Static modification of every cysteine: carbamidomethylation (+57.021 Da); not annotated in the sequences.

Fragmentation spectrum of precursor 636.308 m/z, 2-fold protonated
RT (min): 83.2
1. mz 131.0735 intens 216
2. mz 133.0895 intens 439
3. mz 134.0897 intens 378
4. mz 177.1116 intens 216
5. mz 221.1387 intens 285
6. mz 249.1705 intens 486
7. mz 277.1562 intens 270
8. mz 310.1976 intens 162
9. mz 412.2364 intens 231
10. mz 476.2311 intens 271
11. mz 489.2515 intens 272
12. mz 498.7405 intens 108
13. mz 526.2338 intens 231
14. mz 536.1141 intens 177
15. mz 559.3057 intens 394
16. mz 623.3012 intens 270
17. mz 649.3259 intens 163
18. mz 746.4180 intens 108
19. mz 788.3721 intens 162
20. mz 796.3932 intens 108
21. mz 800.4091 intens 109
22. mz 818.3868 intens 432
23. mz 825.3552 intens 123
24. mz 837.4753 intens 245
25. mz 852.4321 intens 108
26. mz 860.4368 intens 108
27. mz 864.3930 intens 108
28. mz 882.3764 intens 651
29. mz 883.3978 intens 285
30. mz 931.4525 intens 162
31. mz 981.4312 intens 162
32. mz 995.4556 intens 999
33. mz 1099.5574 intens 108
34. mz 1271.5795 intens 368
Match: YLLGSDFPGM(ox)R - secure, 98%
Modified residues: oxidation on M10 | Molecular formula: C57H86N14O17S | Calculated mass: 1270.6016 Da | Share of listed intensity explained: 41% | Bonds covered: 5 of 10 | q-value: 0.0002 | Protein: Receptor Mediated Endocytosis family member (D915_004572, A0A2H1CDS8) | Protein positions: 72-82 | Order taken from the database: Y1-L2, S5-D6, P8-R11
Annotation:
- 277.1562: b2
- 476.2311: y4
- 559.3057: y5-64
- 623.3012: y5
- 649.3259: b6
- 796.3932: b7
- 818.3868: y8-64
- 825.3552: y7
- 882.3764: y8
- 995.4556: y9

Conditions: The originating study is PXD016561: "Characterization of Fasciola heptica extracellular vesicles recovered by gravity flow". Sampled organism(s): Fasciola hepatica. The sample: material: extracellular vesicles from excretory-secretory products; time: adult stage, 5 h culture; extract: gravity flow dialysis isolation. Digestion protease: trypsin.